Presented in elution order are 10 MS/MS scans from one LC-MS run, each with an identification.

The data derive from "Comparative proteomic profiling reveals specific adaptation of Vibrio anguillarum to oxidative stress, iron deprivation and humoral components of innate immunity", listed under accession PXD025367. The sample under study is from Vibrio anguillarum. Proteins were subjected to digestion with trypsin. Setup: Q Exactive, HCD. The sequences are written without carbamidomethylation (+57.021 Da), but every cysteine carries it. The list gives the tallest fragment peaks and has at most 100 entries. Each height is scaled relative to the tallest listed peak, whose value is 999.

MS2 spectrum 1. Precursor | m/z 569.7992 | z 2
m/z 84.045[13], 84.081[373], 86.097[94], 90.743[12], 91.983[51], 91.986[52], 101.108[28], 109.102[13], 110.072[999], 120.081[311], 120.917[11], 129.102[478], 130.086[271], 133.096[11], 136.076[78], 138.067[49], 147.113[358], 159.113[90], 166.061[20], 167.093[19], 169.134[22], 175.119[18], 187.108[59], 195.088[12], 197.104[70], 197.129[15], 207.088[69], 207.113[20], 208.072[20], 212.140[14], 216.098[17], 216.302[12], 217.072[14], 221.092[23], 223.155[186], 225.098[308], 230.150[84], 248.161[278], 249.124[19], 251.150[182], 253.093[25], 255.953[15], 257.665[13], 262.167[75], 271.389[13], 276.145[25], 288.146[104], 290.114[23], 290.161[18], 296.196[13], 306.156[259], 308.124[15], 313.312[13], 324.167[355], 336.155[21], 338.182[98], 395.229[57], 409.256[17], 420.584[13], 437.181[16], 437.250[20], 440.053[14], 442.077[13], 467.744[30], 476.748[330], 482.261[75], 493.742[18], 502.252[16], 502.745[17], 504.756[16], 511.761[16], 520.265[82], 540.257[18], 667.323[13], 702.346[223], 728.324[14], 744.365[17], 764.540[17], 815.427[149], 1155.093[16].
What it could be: {"VSHLGYSFTK": "secure, 99%"}
Chemical formula: C53H79N13O15
Bonds covered: 8 of 9
Marked peaks: 110.072 -> H immonium, 129.102 -> y1-H2O+, 84.081 -> K-NH3 immonium, 147.113 -> y1+, 324.167 -> b3+, 476.748 -> y8++, 120.081 -> F immonium, 225.098 -> internal SH, 248.161 -> y2+, 130.086 -> y1-NH3+, 306.156 -> b3-H2O+, 702.346 -> y6+, 223.155 -> internal HL-CO, 251.150 -> internal HL, 815.427 -> y7+, 338.182 -> internal SHL, 86.097 -> L/I immonium, 159.113 -> a2+, 230.150 -> y2-H2O+, 520.265 -> y9++, 136.076 -> Y immonium, 482.261 -> y4+, 197.104 -> internal SH-CO, 207.088 -> internal SH-H2O, 187.108 -> b2+, 395.229 -> y3+, 467.744 -> y8-H2O++, 101.108 -> K immonium, 221.092 -> internal GY, 290.114 -> internal GYS-H2O, 336.155 -> internal SFT, 437.250 -> b4+, 249.124 -> internal FT, 409.256 -> a4+, 744.365 -> b7+, 308.124 -> internal GYS

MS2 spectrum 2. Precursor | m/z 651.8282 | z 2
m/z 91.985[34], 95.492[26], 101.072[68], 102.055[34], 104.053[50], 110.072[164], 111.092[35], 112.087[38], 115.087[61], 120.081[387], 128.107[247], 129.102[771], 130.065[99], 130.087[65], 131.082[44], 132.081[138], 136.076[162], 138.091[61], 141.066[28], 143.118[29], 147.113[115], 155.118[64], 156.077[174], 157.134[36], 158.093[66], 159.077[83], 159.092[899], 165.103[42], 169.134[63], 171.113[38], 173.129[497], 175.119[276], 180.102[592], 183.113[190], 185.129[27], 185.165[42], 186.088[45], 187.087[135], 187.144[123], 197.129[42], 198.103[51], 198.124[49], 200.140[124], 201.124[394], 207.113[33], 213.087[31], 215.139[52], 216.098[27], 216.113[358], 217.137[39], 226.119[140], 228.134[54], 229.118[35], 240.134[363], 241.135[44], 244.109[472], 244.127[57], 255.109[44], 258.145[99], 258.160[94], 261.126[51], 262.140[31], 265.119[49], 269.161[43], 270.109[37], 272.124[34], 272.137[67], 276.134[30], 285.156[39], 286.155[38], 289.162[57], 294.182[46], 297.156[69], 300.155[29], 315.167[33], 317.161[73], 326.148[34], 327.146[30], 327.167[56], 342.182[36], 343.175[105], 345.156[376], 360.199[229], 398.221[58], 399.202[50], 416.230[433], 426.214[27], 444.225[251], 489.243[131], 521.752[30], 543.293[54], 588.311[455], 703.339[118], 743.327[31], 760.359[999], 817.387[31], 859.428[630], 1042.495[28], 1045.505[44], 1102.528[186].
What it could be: {"VTGWVGDVEANR": "secure, 99%"}
Chemical formula: C56H87N17O19
Bonds covered: 10 of 11
Marked peaks: 760.359 -> y7+, 159.092 -> W immonium, 859.428 -> y8+, 173.129 -> a2+, 244.109 -> internal GW, 588.311 -> y5+, 416.230 -> a4+, 201.124 -> b2+, 345.156 -> internal TGW, 240.134 -> b3-H2O+, 216.113 -> internal GW-CO, 175.119 -> y1+, 444.225 -> b4+, 360.199 -> y3+, 183.113 -> b2-H2O+, 1102.528 -> y10+, 489.243 -> y4+, 703.339 -> y6+, 343.175 -> y3-NH3+, 258.145 -> b3+, 258.160 -> internal WV-CO, 159.077 -> internal TG, 272.137 -> y2-NH3+, 158.093 -> y1-NH3+, 289.162 -> y2+, 543.293 -> b5+, 186.088 -> internal AN, 131.082 -> internal TG-CO, 1045.505 -> y9+, 286.155 -> internal WV, 112.087 -> R-NH3 immonium, 229.118 -> internal VE, 272.124 -> internal VGD, 102.055 -> E immonium, 743.327 -> y7-NH3+, 327.146 -> internal TGW-H2O, 300.155 -> internal VEA, 141.066 -> internal TG-H2O, 426.214 -> b4-H2O+

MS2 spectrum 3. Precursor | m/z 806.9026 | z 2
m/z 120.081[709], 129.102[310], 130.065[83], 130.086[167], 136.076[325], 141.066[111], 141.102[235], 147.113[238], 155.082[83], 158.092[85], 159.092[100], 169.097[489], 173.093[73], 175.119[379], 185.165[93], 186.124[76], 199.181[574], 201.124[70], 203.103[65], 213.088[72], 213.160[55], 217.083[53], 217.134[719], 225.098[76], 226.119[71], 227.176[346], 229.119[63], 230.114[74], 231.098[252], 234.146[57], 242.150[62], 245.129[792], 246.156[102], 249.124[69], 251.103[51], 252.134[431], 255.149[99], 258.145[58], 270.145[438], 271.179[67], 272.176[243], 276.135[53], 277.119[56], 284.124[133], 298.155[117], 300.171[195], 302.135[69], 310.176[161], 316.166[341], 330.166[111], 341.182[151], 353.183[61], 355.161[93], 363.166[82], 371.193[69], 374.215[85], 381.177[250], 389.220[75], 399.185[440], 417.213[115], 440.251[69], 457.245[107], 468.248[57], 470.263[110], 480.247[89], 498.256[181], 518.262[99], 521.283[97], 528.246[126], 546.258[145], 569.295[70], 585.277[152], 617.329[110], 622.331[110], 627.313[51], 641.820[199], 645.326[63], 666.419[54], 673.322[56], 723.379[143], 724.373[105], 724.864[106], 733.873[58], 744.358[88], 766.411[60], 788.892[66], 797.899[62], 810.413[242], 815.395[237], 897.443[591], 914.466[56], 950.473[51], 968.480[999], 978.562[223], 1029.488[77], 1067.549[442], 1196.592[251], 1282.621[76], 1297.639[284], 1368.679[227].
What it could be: {"FPATEVASSTTFQAR": "secure, 99%"}
Chemical formula: C71H109N19O24
Bonds covered: 13 of 14
Marked peaks: 968.480 -> y9+, 245.129 -> b2+, 217.134 -> a2+, 120.081 -> F immonium, 897.443 -> y8+, 169.097 -> internal PA, 1067.549 -> y10+, 399.185 -> internal PATE, 270.145 -> internal PAT, 252.134 -> internal PAT-H2O, 175.119 -> y1+, 316.166 -> b3+, 1297.639 -> y12+, 231.098 -> internal TE, 1196.592 -> y11+, 810.413 -> y7+, 141.102 -> internal PA-CO, 1368.679 -> y13+, 498.256 -> internal PATEV, 546.258 -> b5+, 723.379 -> y6+, 284.124 -> internal ATE-H2O, 528.246 -> b5-H2O+, 298.155 -> b3-H2O+, 417.213 -> b4+, 330.166 -> internal TEV, 617.329 -> a6+, 622.331 -> y5+, 246.156 -> y2+, 518.262 -> a5+, 521.283 -> y4+, 374.215 -> y3+, 158.092 -> y1-NH3+, 155.082 -> internal AT-H2O, 389.220 -> a4+, 173.093 -> internal AT, 213.088 -> internal TE-H2O, 569.295 -> internal PATEVA, 201.124 -> internal EV-CO, 249.124 -> internal TF, 302.135 -> internal ATE, 203.103 -> internal TT, 645.326 -> b6+, 229.119 -> internal EV, 797.899 -> parent-H2O++, 258.145 -> internal VAS, 276.135 -> internal FQ, 950.473 -> y9-H2O+, 627.313 -> b6-H2O+

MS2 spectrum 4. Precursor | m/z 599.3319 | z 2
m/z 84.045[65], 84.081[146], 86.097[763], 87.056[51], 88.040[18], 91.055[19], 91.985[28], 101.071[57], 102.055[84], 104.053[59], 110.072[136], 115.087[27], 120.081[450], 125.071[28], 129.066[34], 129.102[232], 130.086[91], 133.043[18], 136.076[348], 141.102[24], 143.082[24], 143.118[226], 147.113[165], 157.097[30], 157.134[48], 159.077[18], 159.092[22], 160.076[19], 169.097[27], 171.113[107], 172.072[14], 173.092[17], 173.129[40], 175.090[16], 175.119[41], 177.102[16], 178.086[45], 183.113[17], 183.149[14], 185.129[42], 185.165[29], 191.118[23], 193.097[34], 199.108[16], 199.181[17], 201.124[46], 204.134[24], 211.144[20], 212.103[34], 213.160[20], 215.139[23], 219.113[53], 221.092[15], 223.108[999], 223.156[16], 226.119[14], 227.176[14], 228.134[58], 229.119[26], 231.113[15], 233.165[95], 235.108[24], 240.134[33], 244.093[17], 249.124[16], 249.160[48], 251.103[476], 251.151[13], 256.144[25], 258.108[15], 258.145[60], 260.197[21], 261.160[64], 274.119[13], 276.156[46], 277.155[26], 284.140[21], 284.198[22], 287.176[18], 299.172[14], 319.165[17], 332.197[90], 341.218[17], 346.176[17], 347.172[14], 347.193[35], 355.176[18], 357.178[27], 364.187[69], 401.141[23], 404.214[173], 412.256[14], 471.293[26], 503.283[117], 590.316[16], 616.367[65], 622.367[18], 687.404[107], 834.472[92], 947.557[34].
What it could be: {"SYLFAIVGAEK": "secure, 99%"}
Chemical formula: C57H88N12O16
Bonds covered: 9 of 10
Source protein: Ubiquinone biosynthesis O-methyltransferase (ubiG, A0AAW4BAS3)
Marked peaks: 223.108 -> a2+, 86.097 -> L/I immonium, 251.103 -> b2+, 120.081 -> F immonium, 136.076 -> Y immonium, 129.102 -> y1-H2O+, 404.214 -> y4+, 147.113 -> y1+, 84.081 -> K-NH3 immonium, 503.283 -> y5+, 687.404 -> y7+, 233.165 -> internal LF-CO, 834.472 -> y8+, 130.086 -> y1-NH3+, 332.197 -> internal LFA, 102.055 -> E immonium, 364.187 -> b3+, 616.367 -> y6+, 84.045 -> E-H2O immonium, 261.160 -> internal LF, 258.145 -> y2-H2O+, 228.134 -> internal VGA, 101.071 -> internal GA-CO, 219.113 -> internal FA, 249.160 -> internal YL-CO, 157.134 -> internal AI-CO, 276.156 -> y2+, 185.129 -> internal AI, 347.193 -> y3+, 947.557 -> y9+, 129.066 -> internal GA, 157.097 -> internal VG, 185.165 -> internal IV-CO, 357.178 -> internal VGAE, 277.155 -> internal YL, 191.118 -> internal FA-CO, 284.198 -> internal AIV, 213.160 -> internal IV, 346.176 -> b3-H2O+, 341.218 -> internal AIVG, 258.108 -> internal GAE

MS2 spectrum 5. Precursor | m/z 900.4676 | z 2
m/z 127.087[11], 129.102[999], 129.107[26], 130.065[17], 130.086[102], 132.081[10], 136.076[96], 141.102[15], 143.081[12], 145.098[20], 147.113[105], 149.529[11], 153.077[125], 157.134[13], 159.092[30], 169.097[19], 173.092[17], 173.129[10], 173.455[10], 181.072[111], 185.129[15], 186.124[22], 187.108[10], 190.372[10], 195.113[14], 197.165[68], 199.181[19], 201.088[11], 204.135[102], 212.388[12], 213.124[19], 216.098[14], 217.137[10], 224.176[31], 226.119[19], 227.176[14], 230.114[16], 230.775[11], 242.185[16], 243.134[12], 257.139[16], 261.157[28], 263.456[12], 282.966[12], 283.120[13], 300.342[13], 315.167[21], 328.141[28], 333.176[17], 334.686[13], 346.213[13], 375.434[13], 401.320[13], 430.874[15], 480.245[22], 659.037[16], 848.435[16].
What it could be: {"KLLETEMTNFLFEGK": "probable, 90%"}
Chemical formula: C82H130N18O25S
Bonds covered: 5 of 14
Source protein: Probable Fe(2+)-trafficking protein (DYL72_09740, A0A191W1B3)
Marked peaks: 129.102 -> y1-H2O+, 147.113 -> y1+, 204.135 -> y2+, 130.086 -> y1-NH3+, 224.176 -> b2-H2O+, 480.245 -> y4+, 186.124 -> y2-H2O+, 315.167 -> y3-H2O+, 333.176 -> y3+, 242.185 -> b2+, 187.108 -> y2-NH3+

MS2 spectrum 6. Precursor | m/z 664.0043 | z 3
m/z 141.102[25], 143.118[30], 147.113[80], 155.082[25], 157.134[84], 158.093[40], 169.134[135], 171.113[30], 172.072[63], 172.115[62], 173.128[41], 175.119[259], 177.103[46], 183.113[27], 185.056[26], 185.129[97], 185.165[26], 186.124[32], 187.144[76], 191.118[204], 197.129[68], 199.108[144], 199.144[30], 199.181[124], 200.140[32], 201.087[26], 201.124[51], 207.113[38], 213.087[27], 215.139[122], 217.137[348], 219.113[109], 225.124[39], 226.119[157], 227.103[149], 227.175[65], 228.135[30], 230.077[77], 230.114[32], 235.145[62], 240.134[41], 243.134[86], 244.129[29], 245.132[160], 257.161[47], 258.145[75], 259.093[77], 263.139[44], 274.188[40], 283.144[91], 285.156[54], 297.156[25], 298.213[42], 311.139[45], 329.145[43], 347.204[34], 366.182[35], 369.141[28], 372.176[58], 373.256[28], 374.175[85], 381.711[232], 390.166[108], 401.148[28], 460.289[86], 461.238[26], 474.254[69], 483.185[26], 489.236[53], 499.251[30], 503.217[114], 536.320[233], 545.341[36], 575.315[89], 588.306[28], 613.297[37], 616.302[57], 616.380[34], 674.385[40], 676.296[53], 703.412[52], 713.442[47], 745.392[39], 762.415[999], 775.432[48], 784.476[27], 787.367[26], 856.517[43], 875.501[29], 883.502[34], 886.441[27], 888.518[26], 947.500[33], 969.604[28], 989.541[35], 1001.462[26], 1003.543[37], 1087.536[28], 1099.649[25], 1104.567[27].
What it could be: {"MLEEIGNVDNIPEYVVR": "secure, 99%"}
Chemical formula: C87H140N22O29S
Bonds covered: 13 of 16
Marked peaks: 762.415 -> y6+, 217.137 -> a2+, 175.119 -> y1+, 536.320 -> y4+, 381.711 -> y6++, 245.132 -> b2+, 503.217 -> b4+, 390.166 -> internal PEY, 374.175 -> b3+, 372.176 -> internal LEE, 616.302 -> b5+, 285.156 -> internal IGN, 489.236 -> internal PEYV, 257.161 -> y2-NH3+, 329.145 -> internal NVD, 274.188 -> y2+, 158.093 -> y1-NH3+, 745.392 -> y6-NH3+, 989.541 -> y8+, 875.501 -> y7+, 588.306 -> a5+, 373.256 -> y3+, 1087.536 -> y9-NH3+, 1104.567 -> y9+, 886.441 -> b8+, 1001.462 -> b9+, 787.367 -> b7+

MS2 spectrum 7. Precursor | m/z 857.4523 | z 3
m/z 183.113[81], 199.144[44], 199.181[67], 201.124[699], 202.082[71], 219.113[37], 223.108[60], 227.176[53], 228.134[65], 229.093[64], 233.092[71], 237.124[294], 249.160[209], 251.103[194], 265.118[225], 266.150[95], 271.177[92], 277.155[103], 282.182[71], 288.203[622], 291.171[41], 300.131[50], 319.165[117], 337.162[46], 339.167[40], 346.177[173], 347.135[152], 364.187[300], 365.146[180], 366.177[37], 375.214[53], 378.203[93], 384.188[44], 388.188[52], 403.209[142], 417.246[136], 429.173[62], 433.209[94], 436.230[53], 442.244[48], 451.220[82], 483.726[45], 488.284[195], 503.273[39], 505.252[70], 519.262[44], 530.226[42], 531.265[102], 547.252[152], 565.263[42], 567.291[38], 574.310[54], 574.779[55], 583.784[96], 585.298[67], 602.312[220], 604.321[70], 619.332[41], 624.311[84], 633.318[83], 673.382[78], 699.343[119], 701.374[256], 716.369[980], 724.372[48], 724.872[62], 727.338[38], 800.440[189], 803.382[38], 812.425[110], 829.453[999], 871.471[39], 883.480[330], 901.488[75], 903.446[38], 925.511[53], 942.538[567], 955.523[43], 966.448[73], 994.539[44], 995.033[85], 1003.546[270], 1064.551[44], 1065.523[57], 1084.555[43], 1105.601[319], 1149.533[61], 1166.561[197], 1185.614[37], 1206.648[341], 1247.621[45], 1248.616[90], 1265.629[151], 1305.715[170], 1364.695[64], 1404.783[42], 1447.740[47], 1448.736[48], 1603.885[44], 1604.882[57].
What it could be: {"SIYSNPPAHGAAVVTYILNNAELR": "secure, 99%"}
Chemical formula: C115H180N32O35
Bonds covered: 15 of 23
Marked peaks: 829.453 -> y7+, 716.369 -> y6+, 201.124 -> b2+, 288.203 -> y2+, 942.538 -> y8+, 1206.648 -> y10+, 1105.601 -> y9+, 364.187 -> b3+, 237.124 -> internal TY-CO, 1003.546 -> y19++, 265.118 -> internal TY, 249.160 -> internal IY-CO, 1166.561 -> b12+, 488.284 -> y4+, 251.103 -> internal YS, 365.146 -> internal YSN, 346.177 -> b3-H2O+, 1305.715 -> y11+, 347.135 -> internal YSN-H2O, 547.252 -> b5-H2O+, 1265.629 -> b13+, 403.209 -> internal PPAH, 417.246 -> y3+, 699.343 -> y6-NH3+, 812.425 -> y7-NH3+, 277.155 -> internal IY, 531.265 -> internal PPAHGA, 583.784 -> b12++, 266.150 -> internal PPA, 433.209 -> b4-H2O+, 378.203 -> internal TYI, 271.177 -> y2-NH3+, 995.033 -> y19-NH3++, 624.311 -> b13-H2O++, 633.318 -> b13++, 451.220 -> b4+, 183.113 -> b2-H2O+, 202.082 -> internal SN, 233.092 -> internal YS-H2O, 505.252 -> internal PAHGAA, 585.298 -> y5-NH3+, 199.181 -> internal IL-CO, 228.134 -> internal LN, 1364.695 -> b14+, 229.093 -> internal NN, 724.872 -> b15-H2O++ isotope, 429.173 -> internal NNAE, 1149.533 -> b12-NH3+, 223.108 -> internal YS-CO, 1604.882 -> y15+ isotope, 574.779 -> b12-H2O++, 227.176 -> internal IL, 925.511 -> y8-NH3+, 300.131 -> internal NNA, 1448.736 -> b15-H2O+ isotope, 724.372 -> b15-H2O++, 1447.740 -> b15-H2O+, 337.162 -> internal AHGA, 1247.621 -> b13-H2O+, 199.144 -> internal VV, 994.539 -> y19-H2O++, 1603.885 -> y15+, 565.263 -> b5+, 1404.783 -> y12+, 1185.614 -> y22++

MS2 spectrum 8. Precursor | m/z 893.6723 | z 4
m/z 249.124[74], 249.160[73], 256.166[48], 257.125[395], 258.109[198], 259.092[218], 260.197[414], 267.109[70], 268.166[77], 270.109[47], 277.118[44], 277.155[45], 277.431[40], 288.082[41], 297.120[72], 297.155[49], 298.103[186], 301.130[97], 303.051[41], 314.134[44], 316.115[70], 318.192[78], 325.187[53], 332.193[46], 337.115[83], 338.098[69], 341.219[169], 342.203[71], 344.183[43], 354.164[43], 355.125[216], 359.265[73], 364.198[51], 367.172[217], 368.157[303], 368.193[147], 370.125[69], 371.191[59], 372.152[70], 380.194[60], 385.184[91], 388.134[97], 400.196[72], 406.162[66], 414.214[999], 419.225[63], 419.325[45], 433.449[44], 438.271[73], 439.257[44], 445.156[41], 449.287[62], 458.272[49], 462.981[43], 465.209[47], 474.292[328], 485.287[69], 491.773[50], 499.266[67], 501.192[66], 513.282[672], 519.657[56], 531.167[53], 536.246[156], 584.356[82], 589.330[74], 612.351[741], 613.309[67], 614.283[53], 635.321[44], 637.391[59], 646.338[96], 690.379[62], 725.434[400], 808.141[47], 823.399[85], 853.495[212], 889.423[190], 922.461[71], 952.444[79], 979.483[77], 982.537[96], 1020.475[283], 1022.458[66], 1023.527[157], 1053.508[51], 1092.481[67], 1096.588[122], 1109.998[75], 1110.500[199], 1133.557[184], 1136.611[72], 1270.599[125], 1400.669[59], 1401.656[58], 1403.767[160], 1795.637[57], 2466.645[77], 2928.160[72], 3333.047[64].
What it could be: {"IYHVVLQENEQGEEEEFVEHIMNEGDDVIK": "secure, 99%"}
Chemical formula: C155H235N39O56S
Bonds covered: 20 of 29
Marked peaks: 414.214 -> b3+, 612.351 -> b5+, 513.282 -> b4+, 260.197 -> y2+, 725.434 -> b6+, 474.292 -> y4+, 1020.475 -> y9+, 259.092 -> internal EE, 853.495 -> b7+, 258.109 -> internal QE, 889.423 -> y8+, 298.103 -> internal GEE-H2O, 1133.557 -> y10+, 341.219 -> internal VLQ, 1270.599 -> y11+, 1096.588 -> b9+, 301.130 -> internal YH, 388.134 -> internal EEE, 982.537 -> b8+, 646.338 -> y6+, 823.399 -> y14++, 584.356 -> a5+, 952.444 -> y16++, 1109.998 -> y19++, 249.124 -> internal EF-CO, 249.160 -> a2+, 359.265 -> y3+, 400.196 -> internal YHV, 316.115 -> internal GEE, 372.152 -> internal QEN, 267.109 -> internal EH, 370.125 -> internal EEE-H2O, 485.287 -> a4+, 499.266 -> internal YHVV, 613.309 -> b10++, 406.162 -> internal EEF, 501.192 -> internal QENE, 449.287 -> internal HVVL, 380.194 -> internal EHI, 371.191 -> internal LQE, 491.773 -> b8++, 277.155 -> b2+, 277.118 -> internal EF, 288.082 -> internal GDD, 445.156 -> internal GEEE

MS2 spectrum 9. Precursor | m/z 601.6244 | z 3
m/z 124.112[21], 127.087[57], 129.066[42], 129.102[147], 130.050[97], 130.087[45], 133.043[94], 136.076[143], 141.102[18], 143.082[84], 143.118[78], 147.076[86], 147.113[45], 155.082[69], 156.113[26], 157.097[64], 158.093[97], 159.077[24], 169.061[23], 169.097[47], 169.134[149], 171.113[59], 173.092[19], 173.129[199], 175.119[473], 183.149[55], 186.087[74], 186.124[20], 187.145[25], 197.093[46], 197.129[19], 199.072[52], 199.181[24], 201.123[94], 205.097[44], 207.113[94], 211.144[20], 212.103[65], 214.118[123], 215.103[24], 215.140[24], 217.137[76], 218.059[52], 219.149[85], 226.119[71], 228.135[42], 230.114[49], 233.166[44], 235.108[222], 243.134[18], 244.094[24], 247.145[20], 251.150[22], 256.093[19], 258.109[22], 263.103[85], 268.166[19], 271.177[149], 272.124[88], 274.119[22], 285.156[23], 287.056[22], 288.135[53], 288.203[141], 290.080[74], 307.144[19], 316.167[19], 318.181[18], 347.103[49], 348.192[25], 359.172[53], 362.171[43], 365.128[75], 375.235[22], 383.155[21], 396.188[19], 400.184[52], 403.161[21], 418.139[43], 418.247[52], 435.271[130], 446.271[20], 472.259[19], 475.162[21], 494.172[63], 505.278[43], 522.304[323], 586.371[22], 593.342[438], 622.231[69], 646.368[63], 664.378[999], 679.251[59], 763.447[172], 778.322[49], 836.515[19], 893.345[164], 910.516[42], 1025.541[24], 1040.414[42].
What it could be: {"FGCEQGVDFVAASFIR": "secure, 99%"}
Chemical formula: C81H119N21O24S
Bonds covered: 14 of 15
Source protein: Pyruvate kinase (pykF, A0A289G957)
Marked peaks: 664.378 -> y6+, 175.119 -> y1+, 593.342 -> y5+, 522.304 -> y4+, 235.108 -> internal SF, 763.447 -> y7+, 893.345 -> b8+, 271.177 -> y2-NH3+, 129.102 -> internal GV-CO, 288.203 -> y2+, 435.271 -> y3+, 158.093 -> y1-NH3+, 133.043 -> C(cam) immonium, 207.113 -> internal SF-CO, 272.124 -> internal GVD, 263.103 -> internal DF, 219.149 -> internal FV-CO, 143.082 -> internal AA, 143.118 -> internal VA-CO, 365.128 -> b3+, 290.080 -> internal CE, 186.087 -> internal QG, 622.231 -> b5+, 212.103 -> internal AAS-H2O, 157.097 -> internal GV, 494.172 -> b4+, 646.368 -> y6-H2O+, 171.113 -> internal VA, 679.251 -> b6+, 400.184 -> internal QGVD, 218.059 -> internal GC, 418.247 -> y3-NH3+, 230.114 -> internal AAS, 778.322 -> b7+, 347.103 -> internal GCE, 205.097 -> b2+, 418.139 -> internal CEQ, 362.171 -> internal VDF, 505.278 -> y4-NH3+, 1040.414 -> b9+, 910.516 -> y8+, 348.192 -> internal SFI, 215.103 -> internal VD, 159.077 -> internal AS, 1025.541 -> y9+, 285.156 -> internal QGV, 258.109 -> internal EQ, 475.162 -> internal GCEQ, 247.145 -> internal FV, 318.181 -> internal FVA

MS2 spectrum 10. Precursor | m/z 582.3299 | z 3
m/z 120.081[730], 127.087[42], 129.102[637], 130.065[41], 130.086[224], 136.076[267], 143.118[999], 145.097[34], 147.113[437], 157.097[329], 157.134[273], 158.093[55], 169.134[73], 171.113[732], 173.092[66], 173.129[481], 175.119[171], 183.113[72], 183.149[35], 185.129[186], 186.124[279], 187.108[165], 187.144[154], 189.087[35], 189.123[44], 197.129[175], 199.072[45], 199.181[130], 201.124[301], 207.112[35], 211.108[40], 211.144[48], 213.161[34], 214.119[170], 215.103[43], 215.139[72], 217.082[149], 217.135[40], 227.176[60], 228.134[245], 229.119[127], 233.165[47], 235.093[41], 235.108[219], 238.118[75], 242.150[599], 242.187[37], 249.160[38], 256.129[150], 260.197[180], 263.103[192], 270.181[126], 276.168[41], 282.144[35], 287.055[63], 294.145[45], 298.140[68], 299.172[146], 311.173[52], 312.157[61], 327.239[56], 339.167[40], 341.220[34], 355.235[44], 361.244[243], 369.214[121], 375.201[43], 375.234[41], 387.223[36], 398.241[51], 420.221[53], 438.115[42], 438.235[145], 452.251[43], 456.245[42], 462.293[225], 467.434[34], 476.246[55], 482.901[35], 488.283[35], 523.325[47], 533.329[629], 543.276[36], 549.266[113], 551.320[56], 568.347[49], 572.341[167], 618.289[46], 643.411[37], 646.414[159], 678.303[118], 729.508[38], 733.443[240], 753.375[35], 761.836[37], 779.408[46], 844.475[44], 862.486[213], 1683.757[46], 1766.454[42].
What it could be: {"GLALNVTDVESIATTLK": "secure, 99%"}
Chemical formula: C76H133N19O27
Bonds covered: 13 of 16
Source protein: 3-oxoacyl-[acyl-carrier-protein] reductase (fabG, A0AAW4ASE2)
Marked peaks: 143.118 -> a2+, 171.113 -> b2+, 129.102 -> y1-H2O+, 533.329 -> y5+, 242.150 -> b3+, 147.113 -> y1+, 361.244 -> y3+, 733.443 -> y7+, 462.293 -> y4+, 130.086 -> y1-NH3+, 862.486 -> y8+, 260.197 -> y2+, 646.414 -> y6+, 299.172 -> internal ALN, 327.239 -> a4+, 551.320 -> b6-NH3+, 398.241 -> internal ALNV, 568.347 -> b6+, 355.235 -> b4+, 844.475 -> y16++, 452.251 -> b5-NH3+, 242.187 -> y2-H2O+, 387.223 -> internal IATT